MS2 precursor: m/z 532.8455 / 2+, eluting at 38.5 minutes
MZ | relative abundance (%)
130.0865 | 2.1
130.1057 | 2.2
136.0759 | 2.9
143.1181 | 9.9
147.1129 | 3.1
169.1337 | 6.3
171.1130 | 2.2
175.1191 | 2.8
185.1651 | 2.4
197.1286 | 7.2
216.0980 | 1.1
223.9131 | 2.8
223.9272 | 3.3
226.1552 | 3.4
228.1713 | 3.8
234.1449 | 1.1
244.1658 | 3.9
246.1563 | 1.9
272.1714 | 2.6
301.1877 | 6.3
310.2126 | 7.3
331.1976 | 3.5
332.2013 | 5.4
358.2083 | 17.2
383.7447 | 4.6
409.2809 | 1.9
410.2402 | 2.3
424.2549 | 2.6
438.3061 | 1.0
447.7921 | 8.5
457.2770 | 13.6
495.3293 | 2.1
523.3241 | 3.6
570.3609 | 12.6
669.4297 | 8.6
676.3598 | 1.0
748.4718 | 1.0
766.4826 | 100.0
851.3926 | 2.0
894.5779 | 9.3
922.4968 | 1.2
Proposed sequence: AVKPVIVGGPK (prob. 65%) / AVKPVLVGGPK (prob. 30%)
The I/L forms fit the peaks equally well.
Neutral mass: 1063.676 Da
Fragment annotation under the best match: 130.0865 -> y1-NH3, 143.1181 -> a2, 147.1129 -> y1, 169.1337 -> internal PV-CO, 171.1130 -> b2, 197.1286 -> internal PV, 226.1552 -> y2-H2O, 228.1713 -> internal VK, 244.1658 -> y2, 301.1877 -> y3, 310.2126 -> internal PVI, 358.2083 -> y4, 383.7447 -> y8(2+), 409.2809 -> internal PVIV, 438.3061 -> internal KPVI, 447.7921 -> y9(2+), 457.2770 -> y5, 495.3293 -> b5, 523.3241 -> internal PVIVGG, 570.3609 -> y6, 669.4297 -> y7, 766.4826 -> y8, 894.5779 -> y9

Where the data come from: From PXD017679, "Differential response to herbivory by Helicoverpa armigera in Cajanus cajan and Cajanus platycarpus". Source species: Cajanus cajan. The sample: material: leaf. Digestion was done with trypsin. The data come from Q Exactive HF.